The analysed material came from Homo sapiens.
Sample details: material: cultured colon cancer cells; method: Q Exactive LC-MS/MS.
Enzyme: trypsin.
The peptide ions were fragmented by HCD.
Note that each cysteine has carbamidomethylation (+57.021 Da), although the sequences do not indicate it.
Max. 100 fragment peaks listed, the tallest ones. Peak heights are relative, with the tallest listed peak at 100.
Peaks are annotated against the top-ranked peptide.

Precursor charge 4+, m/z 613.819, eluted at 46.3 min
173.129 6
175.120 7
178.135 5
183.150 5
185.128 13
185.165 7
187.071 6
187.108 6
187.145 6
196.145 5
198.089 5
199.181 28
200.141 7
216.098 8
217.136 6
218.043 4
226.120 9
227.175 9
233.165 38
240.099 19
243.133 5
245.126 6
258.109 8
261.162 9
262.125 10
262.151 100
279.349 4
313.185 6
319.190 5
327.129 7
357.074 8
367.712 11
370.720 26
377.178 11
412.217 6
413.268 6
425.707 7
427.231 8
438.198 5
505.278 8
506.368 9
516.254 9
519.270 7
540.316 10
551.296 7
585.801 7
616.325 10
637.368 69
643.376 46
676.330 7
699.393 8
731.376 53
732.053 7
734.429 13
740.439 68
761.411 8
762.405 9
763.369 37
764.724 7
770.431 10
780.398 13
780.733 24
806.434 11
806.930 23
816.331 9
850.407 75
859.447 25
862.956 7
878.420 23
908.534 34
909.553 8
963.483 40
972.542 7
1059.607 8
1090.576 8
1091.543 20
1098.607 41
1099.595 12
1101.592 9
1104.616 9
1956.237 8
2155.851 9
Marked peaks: 175.12 y1+, 262.15 y2+, 377.18 y3+, 505.28 y4+, 676.33 y6+, 226.12 y6+++, 763.37 y7+, 850.41 y8+, 425.71 y8++, 963.48 y9+, 1091.54 y10+, 731.38 y13++, 780.40 y20+++, 261.16 b2+, 245.13 y2-NH3+, 859.45 b7-NH3+, 1101.59 b9-H2O+, 551.30 b9-H2O++, 233.17 a2+, 516.25 internal-RPFD, 519.27 internal-FSQR, 780.73 y20+++ 13C
Top candidate: IFSQRPFDKLEQLSSGNKDSR
Match confidence: 99%
PTMs: none | Formula: C106H170N32O35 | Matched intensity: 41% | Species: Homo sapiens | Measured neutral mass: 2451.247 Da | Order taken from the database: S3-D8, K9-E11, G16-N17